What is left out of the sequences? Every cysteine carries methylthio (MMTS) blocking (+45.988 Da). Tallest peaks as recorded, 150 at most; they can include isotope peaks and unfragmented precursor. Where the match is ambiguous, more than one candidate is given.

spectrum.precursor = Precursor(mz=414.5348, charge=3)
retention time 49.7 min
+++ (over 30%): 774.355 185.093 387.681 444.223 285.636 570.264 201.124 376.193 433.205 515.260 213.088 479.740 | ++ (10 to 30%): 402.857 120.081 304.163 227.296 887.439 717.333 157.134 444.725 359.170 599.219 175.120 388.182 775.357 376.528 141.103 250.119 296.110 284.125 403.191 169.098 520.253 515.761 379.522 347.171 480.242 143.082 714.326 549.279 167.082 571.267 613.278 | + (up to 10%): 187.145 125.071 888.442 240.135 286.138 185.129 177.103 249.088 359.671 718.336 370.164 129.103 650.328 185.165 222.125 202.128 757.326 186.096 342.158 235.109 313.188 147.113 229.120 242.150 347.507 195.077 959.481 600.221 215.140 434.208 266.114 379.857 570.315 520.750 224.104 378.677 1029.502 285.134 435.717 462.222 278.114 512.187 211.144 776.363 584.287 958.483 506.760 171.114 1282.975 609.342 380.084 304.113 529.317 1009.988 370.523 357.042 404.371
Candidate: DPAALGFHEER
Estimated confidence: 0.99
Alternative assignments: none
Modified residues: none | Molecular formula: C54H80N16O18 | Theoretical neutral mass: 1240.5836 Da | Precursor mass error: -0.9 ppm | Backbone bonds with an ion: 10 of 10 | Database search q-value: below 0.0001 | Measured neutral mass: 1240.583 Da
Explained peaks: y(6) at 774.355 | a(2) at 185.093 | y(6)++ at 387.681 | y(7)++ at 444.223 | y(4)++ at 285.636 | y(4) at 570.264 | y(10)+++ at 376.193 | y(3) at 433.205 | y(9)++ at 515.260 | b(2) at 213.088 | y(8)++ at 479.740 | immonium F at 120.081 | y(2) at 304.163 | y(7) at 887.439 | y(5) at 717.333 | internal AL-CO at 157.134 | y(7)++ iso1 at 444.725 | y(5)++ at 359.170 | y(1) at 175.120 | y(6)++ iso1 at 388.182 | y(6) iso1 at 775.357 | y(10)+++ iso1 at 376.528 | internal PA-CO at 141.103 | b(3) at 284.125 | internal PA at 169.098 | y(9)++ iso1 at 515.761 | y(8)++ iso1 at 480.242 | internal AA at 143.082 | y(4) iso1 at 571.267 | y(7) iso1 at 888.442 | internal PAA at 240.135 | y(4)++ iso1 at 286.138 | internal AL at 185.129 | y(5)++ iso1 at 359.671 | y(5) iso1 at 718.336 | y(6)-NH3 at 757.326 | a(2) iso1 at 186.096 | internal GFH at 342.158 | internal AALG at 313.188 | internal ALG at 242.150 | b(2)-H2O at 195.077 | y(3) iso1 at 434.208 | b(3)-H2O at 266.114 | y(6)-H2O++ at 378.677 | internal FH at 285.134 | y(6) iso2 at 776.363 | y(8) at 958.483 | internal LG at 171.114

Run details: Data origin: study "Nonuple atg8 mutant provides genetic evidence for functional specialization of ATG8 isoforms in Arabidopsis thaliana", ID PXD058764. The specimen is from Arabidopsis thaliana. Protease for the digest: trypsin. MS/MS on Orbitrap Exploris 480, fragmentation by HCD.